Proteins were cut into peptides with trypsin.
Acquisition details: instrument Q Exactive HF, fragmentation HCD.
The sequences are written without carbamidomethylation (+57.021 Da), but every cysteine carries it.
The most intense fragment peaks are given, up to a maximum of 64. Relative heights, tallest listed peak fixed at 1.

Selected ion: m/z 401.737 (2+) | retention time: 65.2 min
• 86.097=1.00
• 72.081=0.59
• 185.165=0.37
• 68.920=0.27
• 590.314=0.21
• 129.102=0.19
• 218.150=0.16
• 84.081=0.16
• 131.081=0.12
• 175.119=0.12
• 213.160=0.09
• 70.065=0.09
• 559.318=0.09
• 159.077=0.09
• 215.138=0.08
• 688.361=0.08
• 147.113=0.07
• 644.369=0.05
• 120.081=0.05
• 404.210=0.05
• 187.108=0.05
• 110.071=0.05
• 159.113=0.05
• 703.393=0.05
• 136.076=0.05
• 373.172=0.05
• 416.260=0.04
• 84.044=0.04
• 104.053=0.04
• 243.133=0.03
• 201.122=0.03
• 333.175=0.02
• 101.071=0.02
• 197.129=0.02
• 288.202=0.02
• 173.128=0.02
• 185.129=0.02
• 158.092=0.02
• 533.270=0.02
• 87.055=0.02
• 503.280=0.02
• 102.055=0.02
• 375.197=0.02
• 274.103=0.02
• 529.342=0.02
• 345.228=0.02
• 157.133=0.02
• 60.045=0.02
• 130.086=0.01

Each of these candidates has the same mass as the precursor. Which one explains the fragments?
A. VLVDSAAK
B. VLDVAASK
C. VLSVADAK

It's C: VLSVADAK. Matching b and y ions: 5 for A, 4 for B and 8 for C.

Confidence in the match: 0.99
Fragment assignments:
147.113	y_1
218.150	y_2
333.175	y_3
404.210	y_4
503.280	y_5
590.314	y_6
703.393	y_7
213.160	b_2
129.102	y_1-18
130.086	y_1-17
201.122	y_2-17
185.165	a_2
159.113	internal SV-28
187.108	internal SV
373.172	internal SVAD
60.045	imm S
72.081	imm V
84.081	imm K-17
86.097	imm L/I